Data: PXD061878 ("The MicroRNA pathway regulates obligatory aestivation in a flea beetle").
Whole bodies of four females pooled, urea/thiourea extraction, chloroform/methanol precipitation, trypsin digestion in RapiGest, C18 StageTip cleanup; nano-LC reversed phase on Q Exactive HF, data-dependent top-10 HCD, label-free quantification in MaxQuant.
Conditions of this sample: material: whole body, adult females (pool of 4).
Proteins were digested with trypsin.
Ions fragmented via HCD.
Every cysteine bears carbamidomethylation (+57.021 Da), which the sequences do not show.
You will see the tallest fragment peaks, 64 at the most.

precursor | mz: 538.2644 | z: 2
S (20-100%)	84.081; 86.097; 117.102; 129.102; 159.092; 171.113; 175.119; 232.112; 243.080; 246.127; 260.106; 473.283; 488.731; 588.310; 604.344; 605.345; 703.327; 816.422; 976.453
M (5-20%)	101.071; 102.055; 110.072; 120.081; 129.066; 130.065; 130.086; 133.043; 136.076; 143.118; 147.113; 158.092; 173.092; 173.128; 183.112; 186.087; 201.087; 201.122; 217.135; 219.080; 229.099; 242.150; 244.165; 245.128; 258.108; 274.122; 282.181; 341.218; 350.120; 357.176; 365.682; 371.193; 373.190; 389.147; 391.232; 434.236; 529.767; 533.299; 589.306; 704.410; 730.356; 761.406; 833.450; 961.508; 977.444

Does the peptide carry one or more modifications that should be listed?
None to report.

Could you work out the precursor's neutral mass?
1074.514 Da, obtained as 2 × (m/z − 1.00728).

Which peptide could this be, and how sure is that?
VCLDDGQLR, firm

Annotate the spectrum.
86.097 L/I immonium; 101.071 Q immonium; 133.043 C(cam) immonium; 158.092 y1-NH3; 175.119 y1; 232.112 a2; 260.106 b2; 373.190 b3; 389.147 internal CLD; 473.283 y4; 488.731 y8²⁺; 588.310 y5; 816.422 y7; 976.453 y8

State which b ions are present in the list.
b2 and b3.

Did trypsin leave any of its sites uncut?
It has none.

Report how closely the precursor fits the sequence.
Against the calculated m/z of 538.2637, the error is +1.4 ppm.